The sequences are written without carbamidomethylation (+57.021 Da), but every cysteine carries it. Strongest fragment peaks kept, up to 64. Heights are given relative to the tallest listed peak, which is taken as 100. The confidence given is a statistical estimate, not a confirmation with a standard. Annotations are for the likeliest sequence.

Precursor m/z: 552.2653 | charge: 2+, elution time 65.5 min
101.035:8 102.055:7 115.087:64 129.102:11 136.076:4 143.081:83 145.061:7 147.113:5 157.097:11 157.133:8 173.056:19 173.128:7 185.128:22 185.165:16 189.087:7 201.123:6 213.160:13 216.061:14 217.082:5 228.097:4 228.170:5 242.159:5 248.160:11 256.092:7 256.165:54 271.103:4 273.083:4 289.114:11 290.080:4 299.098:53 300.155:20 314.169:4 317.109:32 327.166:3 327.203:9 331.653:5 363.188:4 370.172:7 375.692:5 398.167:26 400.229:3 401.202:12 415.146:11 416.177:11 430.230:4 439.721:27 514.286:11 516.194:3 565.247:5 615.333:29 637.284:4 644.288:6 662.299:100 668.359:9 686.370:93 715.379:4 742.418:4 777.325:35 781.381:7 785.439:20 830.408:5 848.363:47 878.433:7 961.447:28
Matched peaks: y1 +K (147.113), y2 +T (248.160), y3 +D (363.188), y5 +SD (565.247), y6 +P (662.299), y6²⁺ (331.653), y7 +D (777.325), y8 +A (848.363), y9 +L (961.447), b1 +[Carbamyl]-V (143.081), b2 +L (256.165), b3 +A (327.203), y1-H2O (129.102), y6-H2O (644.288), a1 (115.087), a2 (228.170), LA-CO internal (157.133), LA internal (185.128), DT-CO internal (189.087), DT internal (217.082), LAD internal (300.155), DPSD internal (415.146), PSDDT internal (516.194)
Interpretation: [Carbamyl]-VLADPSDDTK (0.99)
Mods: carbamylation on the N-terminus | Elemental formula: C45H74N12O20 | Precursor mass error: +1.6 ppm | Matched intensity: 51% | Cleavages seen: 8 of 9

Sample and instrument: The sample under study is from Homo sapiens. The sample: material: cells; strain: 143B.TK- and its rho0 derivative (mixed); method: SILAC labelling, Q Exactive; silac mix: rho0 cells versus parental 143B.TK- cells. Digestion protease: trypsin. Fragmentation was carried out by HCD.